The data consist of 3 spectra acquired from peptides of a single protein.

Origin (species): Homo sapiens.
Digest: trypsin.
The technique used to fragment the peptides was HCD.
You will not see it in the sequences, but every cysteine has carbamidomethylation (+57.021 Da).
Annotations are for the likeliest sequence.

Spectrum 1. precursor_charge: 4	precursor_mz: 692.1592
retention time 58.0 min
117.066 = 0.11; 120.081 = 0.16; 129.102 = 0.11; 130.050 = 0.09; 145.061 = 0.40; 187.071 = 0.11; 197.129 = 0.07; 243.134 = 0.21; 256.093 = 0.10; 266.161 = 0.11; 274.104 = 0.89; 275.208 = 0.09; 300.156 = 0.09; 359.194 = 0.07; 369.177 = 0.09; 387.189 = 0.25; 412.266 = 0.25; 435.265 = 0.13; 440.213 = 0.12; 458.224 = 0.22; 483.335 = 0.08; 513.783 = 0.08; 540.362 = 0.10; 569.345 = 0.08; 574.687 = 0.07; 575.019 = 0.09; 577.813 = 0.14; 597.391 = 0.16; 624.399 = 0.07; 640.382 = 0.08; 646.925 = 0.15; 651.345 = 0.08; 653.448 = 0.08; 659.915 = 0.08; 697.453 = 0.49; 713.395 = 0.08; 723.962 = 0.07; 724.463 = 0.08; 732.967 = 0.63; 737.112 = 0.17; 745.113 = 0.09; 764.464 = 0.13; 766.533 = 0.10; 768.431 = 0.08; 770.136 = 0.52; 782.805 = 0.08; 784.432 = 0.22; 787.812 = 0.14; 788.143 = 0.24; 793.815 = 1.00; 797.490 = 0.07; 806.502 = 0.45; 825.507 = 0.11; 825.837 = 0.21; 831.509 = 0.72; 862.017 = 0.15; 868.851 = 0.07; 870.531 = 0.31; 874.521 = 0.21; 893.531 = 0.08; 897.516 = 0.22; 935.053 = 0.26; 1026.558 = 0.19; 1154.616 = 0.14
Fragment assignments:
275.208  y2
412.266  y3
540.362  y4
653.448  y5
766.533  y6
483.335  y8(2+)
597.391  y10(2+)
646.925  y11(2+)
697.453  y12(2+)
732.967  y13(2+)
806.502  y14(2+)
870.531  y15(2+)
935.053  y16(2+)
737.112  y19(3+)
770.136  y20(3+)
793.815  y21(3+)
831.509  y22(3+)
874.521  y23(3+)
893.531  y24(3+)
145.061  b2
274.104  b3
387.189  b4
458.224  b5
713.395  b7
784.432  b8
897.516  b9
1026.558  b10
513.783  b10(2+)
1154.616  b11
577.813  b11(2+)
651.345  b12(2+)
129.102  y1-H2O
723.962  y13-H2O(2+)
797.490  y14-H2O(2+)
862.017  y15-NH3(2+)
256.093  b3-H2O
369.177  b4-H2O
440.213  b5-H2O
117.066  a2
359.194  a4
187.071  internal-GE
243.134  internal-EL
266.161  internal-KH
300.156  internal-GEL
120.081  imm F
724.463  y13-H2O(2+) 13C
Proposed sequence: SGELAVRALEQFATVVEAKLIKHKK
Confidence in the match: very strong

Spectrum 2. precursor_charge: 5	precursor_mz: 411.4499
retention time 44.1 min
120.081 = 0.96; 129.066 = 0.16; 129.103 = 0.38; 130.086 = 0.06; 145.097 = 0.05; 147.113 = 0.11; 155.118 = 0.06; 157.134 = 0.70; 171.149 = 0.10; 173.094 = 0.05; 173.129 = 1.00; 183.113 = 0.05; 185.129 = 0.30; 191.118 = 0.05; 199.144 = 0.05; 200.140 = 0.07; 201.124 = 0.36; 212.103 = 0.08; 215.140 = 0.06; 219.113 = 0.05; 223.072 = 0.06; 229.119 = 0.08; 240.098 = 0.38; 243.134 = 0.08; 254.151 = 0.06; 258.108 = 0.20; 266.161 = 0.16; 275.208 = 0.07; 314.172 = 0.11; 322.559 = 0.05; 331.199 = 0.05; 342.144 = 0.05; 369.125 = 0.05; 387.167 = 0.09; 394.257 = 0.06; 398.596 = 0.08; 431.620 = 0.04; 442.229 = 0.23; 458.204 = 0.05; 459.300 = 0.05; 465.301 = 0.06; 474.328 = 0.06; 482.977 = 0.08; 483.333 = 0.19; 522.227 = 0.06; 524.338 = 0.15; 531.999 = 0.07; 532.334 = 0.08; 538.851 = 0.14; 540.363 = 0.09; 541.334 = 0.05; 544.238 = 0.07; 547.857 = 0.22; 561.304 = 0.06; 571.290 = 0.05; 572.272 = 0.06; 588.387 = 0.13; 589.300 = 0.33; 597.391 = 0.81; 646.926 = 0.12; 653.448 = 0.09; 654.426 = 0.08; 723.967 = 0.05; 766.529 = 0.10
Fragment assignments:
147.113  y1
275.208  y2
540.363  y4
653.448  y5
766.529  y6
483.333  y8(2+)
322.559  y8(3+)
547.857  y9(2+)
597.391  y10(2+)
398.596  y10(3+)
646.926  y11(2+)
431.620  y11(3+)
465.301  y12(3+)
185.129  b2
314.172  b3
442.229  b4
589.300  b5
129.103  y1-H2O
130.086  y1-NH3
394.257  y3-H2O
538.851  y9-H2O(2+)
588.387  y10-H2O(2+)
723.967  y13-H2O(2+)
571.290  b5-H2O
572.272  b5-NH3
157.134  a2
561.304  a5
145.097  internal-AT-CO
171.149  internal-VV-CO
173.094  internal-AT
173.129  internal-TV-CO
183.113  internal-TV-H2O
191.118  internal-FA-CO
199.144  internal-VV
200.140  internal-AK
201.124  internal-TV
215.140  internal-LE-CO
219.113  internal-FA
229.119  internal-VE
240.098  internal-EQ-H2O
243.134  internal-LE
258.108  internal-EQ
266.161  internal-KH
120.081  imm F
Proposed sequence: ALEQFATVVEAKLIKHKK
Confidence in the match: very strong

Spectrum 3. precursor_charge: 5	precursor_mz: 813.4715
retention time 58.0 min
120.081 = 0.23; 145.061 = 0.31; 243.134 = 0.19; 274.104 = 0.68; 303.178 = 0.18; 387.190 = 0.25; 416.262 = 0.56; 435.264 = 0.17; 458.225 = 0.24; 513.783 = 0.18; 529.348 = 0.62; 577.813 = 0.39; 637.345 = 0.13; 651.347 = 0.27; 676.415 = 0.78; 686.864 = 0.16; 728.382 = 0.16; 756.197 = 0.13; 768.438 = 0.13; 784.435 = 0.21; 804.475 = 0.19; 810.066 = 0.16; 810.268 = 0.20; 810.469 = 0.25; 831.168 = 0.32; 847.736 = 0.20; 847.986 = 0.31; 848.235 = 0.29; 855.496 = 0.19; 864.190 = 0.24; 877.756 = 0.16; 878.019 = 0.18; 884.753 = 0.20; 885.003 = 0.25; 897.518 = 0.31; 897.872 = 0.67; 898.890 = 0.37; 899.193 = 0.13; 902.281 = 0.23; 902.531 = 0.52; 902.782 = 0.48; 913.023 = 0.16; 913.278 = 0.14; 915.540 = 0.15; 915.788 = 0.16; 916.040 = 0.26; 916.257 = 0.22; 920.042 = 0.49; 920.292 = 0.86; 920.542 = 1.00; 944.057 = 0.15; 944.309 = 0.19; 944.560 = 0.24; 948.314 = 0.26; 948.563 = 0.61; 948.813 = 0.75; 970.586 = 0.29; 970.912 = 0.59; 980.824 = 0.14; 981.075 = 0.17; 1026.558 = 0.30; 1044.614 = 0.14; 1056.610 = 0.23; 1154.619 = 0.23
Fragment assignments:
303.178  y2
416.262  y3
529.348  y4
676.415  y5
804.475  y6
855.496  y14(2+)
831.168  y21(3+)
864.190  y22(3+)
897.872  y23(3+)
145.061  b2
274.104  b3
387.190  b4
458.225  b5
784.435  b8
897.518  b9
1026.558  b10
513.783  b10(2+)
1154.619  b11
577.813  b11(2+)
651.347  b12(2+)
686.864  b13(2+)
728.382  b14-H2O(2+)
810.066  parent-NH3(5+)
243.134  internal-EL
120.081  imm F
810.268  parent-NH3(5+) 13C
810.469  parent-NH3(5+) 13C2
Proposed sequence: SGELAVRALEQFATVVEAKLIKHKKGIVNEQFLLQR
Confidence in the match: very strong

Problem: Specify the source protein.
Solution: Very long-chain specific acyl-CoA dehydrogenase, mitochondrial (ACADVL, P49748).

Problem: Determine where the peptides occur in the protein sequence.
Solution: SGELAVRALEQFATVVEAKLIKHKK (532-556), SGELAVRALEQFATVVEAKLIKHKKGIVNEQFLLQR (532-567), ALEQFATVVEAKLIKHKK (539-556).

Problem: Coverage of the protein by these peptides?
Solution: Together they cover 36 out of 655 residues (5%).